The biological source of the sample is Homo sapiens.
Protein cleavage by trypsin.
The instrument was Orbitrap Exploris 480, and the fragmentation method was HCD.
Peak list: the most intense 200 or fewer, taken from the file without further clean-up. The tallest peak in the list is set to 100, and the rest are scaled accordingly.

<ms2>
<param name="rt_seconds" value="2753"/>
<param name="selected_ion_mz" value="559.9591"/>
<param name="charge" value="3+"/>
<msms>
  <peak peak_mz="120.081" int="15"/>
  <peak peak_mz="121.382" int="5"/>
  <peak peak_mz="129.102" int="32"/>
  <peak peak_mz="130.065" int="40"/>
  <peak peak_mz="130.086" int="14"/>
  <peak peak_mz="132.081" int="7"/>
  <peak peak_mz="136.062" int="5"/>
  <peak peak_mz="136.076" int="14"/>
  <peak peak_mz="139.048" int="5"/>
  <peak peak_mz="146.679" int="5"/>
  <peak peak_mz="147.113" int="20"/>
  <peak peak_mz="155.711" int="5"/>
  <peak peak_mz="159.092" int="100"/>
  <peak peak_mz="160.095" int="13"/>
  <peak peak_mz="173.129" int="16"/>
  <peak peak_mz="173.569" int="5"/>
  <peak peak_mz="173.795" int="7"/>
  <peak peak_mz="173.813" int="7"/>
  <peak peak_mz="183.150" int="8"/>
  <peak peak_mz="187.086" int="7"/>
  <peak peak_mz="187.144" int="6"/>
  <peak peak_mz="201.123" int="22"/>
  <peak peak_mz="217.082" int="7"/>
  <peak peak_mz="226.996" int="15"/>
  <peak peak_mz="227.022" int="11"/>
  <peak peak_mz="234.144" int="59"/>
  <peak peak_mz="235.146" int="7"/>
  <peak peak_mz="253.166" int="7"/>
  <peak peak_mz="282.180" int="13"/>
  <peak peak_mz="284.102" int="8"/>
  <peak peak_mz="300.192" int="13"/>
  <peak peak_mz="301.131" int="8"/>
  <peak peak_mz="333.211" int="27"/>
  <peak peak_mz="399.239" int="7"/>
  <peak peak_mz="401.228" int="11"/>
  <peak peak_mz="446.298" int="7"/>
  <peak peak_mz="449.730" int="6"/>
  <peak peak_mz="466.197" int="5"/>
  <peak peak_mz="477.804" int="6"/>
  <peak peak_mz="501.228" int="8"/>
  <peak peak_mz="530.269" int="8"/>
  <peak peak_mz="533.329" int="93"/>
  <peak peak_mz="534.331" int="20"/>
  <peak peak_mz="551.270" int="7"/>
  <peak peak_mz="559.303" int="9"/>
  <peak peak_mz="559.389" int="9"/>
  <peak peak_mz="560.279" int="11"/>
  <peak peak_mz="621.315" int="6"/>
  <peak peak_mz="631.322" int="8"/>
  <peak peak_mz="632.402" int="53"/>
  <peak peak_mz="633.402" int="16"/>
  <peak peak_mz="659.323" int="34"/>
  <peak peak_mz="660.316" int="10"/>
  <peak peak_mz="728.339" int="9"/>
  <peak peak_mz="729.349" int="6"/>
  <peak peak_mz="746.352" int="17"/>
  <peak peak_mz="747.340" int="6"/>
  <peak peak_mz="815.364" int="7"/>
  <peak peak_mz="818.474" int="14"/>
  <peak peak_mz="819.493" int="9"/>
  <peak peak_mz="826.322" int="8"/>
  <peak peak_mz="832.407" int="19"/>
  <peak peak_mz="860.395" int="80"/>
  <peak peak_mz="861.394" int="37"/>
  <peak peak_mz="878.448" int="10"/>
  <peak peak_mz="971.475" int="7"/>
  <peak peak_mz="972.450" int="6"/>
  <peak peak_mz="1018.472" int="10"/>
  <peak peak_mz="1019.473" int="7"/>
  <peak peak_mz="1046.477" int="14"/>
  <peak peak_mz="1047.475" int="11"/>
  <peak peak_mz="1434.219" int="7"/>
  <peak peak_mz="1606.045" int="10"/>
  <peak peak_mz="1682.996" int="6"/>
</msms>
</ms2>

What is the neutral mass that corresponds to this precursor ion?
Using (m/z − 1.00728) × 3, the mass is 1676.855 Da.

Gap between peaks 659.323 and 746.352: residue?
The separation is 87.029, consistent with serine (S) at residue mass 87.032.

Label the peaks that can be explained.
ion	m/z
y1	147.113
y2	234.144
y3	333.211
y4	446.298
y5	533.329
y6	632.402
y7	818.474
b3	399.239
b4	530.269
b5	659.323
b6	746.352
b7	860.395
b8	1046.477
y1-H2O	129.102
y1-NH3	130.086
y7-NH3²⁺	401.228
y11-H2O²⁺	631.322
b2-NH3	253.166
b6-H2O	728.339
internal-SL-CO	173.129
internal-SL	201.123
internal-ES	217.082
internal-VSL-H2O	282.180
internal-VSL	300.192
internal-NW	301.131
immonium W	159.092
immonium W M+1	160.095
y2 M+1	235.146
y5 M+1	534.331
y6 M+1	633.402
b6-H2O M+1	729.349
b7 M+1	861.394
b8 M+1	1047.475

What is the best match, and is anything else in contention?
* LREMESNWVSLVSK - almost certain, 99%

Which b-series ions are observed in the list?
b3, b4, b5, b6, b7 and b8.